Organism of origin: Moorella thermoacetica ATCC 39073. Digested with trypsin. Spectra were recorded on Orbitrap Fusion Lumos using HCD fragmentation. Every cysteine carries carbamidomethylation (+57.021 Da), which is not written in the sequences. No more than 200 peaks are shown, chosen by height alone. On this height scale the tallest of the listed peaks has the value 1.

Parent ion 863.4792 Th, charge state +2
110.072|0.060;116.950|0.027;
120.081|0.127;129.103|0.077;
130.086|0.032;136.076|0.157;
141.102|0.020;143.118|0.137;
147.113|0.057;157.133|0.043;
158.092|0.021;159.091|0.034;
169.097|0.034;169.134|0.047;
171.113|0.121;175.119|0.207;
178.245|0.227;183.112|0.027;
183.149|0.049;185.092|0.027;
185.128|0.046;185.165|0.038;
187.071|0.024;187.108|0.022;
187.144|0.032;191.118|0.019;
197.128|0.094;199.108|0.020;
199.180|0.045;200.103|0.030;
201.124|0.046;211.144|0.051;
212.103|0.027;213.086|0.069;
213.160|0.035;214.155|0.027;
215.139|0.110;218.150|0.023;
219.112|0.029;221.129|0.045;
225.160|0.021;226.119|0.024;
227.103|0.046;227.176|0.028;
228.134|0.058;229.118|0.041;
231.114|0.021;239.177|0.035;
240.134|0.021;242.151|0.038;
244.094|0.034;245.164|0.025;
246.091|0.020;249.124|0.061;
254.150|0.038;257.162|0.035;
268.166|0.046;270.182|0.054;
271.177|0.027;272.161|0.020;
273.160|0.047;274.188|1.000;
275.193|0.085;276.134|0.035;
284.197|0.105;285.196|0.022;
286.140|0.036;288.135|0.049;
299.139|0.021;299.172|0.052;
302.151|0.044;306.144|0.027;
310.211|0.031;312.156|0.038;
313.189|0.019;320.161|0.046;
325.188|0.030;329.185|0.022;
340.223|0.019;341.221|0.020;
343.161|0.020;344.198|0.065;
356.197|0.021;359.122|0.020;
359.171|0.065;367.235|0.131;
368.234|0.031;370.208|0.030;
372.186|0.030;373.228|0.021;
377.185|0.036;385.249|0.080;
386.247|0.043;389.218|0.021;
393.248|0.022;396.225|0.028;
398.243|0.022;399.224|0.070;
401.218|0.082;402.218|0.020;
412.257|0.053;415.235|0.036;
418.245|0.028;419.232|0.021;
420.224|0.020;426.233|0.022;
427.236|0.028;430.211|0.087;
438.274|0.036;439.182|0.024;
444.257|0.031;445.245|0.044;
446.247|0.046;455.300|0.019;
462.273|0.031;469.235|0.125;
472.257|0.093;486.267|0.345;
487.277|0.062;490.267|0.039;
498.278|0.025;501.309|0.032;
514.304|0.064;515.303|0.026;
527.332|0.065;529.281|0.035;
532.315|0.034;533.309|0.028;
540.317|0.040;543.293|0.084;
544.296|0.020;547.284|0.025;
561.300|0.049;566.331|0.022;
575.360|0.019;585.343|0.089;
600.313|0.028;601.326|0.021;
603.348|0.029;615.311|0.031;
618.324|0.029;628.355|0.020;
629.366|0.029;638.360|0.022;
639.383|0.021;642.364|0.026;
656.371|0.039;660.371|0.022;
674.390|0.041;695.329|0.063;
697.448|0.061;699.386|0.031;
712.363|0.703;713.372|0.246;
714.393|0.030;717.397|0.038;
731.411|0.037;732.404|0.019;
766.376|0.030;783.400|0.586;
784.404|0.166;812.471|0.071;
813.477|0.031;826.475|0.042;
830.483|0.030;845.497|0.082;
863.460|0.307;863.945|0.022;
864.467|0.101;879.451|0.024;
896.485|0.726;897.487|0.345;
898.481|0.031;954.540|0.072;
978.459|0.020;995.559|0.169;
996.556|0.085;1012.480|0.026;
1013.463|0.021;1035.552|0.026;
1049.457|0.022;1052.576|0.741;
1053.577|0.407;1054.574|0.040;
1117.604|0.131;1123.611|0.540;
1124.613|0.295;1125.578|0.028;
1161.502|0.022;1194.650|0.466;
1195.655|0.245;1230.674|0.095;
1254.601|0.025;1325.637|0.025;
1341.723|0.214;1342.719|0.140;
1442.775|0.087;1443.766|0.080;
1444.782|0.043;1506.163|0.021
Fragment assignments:
* 274.188 = y2
* 1052.576 = y10
* 896.485 = y8
* 712.363 = y6
* 783.400 = y7
* 1123.611 = y11
* 1194.650 = y12
* 1053.577 = y10 iso1
* 486.267 = y4
* 897.487 = y8 iso1
* 1124.613 = y11 iso1
* 713.372 = y6 iso1
* 1195.655 = y12 iso1
* 1341.723 = y13
* 175.119 = y1
* 995.559 = y9
* 784.404 = y7 iso1
* 1342.719 = y13 iso1
* 143.118 = a2
* 367.235 = b4-18
* 120.081 = imm. F
* 171.113 = b2
* 215.139 = int LT
* 284.197 = b3
* 197.128 = int LT-18
* 585.343 = b6-18
* 1442.775 = y14
* 996.556 = y9 iso1
* 275.193 = y2 iso1
* 385.249 = b4
* 812.471 = b9-18
* 213.086 = int PD
* 514.304 = b5-18
* 249.124 = int TF
* 228.134 = int AGV
* 270.182 = int GVL
* 299.172 = int AAGV
* 227.103 = int PE
* 320.161 = int TFA
* 185.128 = int LA
* 221.129 = int TF-28
* 199.180 = int LL-28
* 302.151 = int TFA-18
* 157.133 = int LA-28
* 674.390 = b7
* 1054.574 = y10 iso2
* 656.371 = b7-18
* 185.165 = int VL-28
* 312.156 = int PDV
* 731.411 = b8
* 213.160 = int VL
* 257.162 = y2-17
* 169.097 = int AP
* 532.315 = b5
* 187.144 = int LT-28
* 368.234 = b4-18 iso1
* 615.311 = y5
* 813.477 = b9-18 iso1
* 372.186 = y3-17
* 200.103 = int AAG
* 830.483 = b9
* 766.376 = y7-17
* 603.348 = b6
* 219.112 = int FA
* 227.176 = int LL
* 185.092 = int PD-28
* 515.303 = b5-18 iso1
* 1035.552 = y10-17
* 498.278 = y9^2
* 439.182 = int PEPD
* 879.451 = y8-17
* 389.218 = y3
* 158.092 = y1-17
* 231.114 = int TF-18
* 341.221 = int AGVL
* 199.108 = int PE-28
* 141.102 = int AP-28
* 575.360 = a6
* 191.118 = int FA-28
Putative peptide: GLLTFAAGVLAPEPDVR
Confidence: 0.99
Runners-up: none close
Elemental formula: C79H128N20O23; Calculated monoisotopic mass: 1724.9461 Da; Error: -1.3 ppm; Matched intensity: 67%; Cleavages seen: 15 of 16; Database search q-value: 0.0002; Measured neutral mass: 1724.944 Da; Specificity: one end was not made by the enzyme; Order not fixed by the main ion series: G1-L2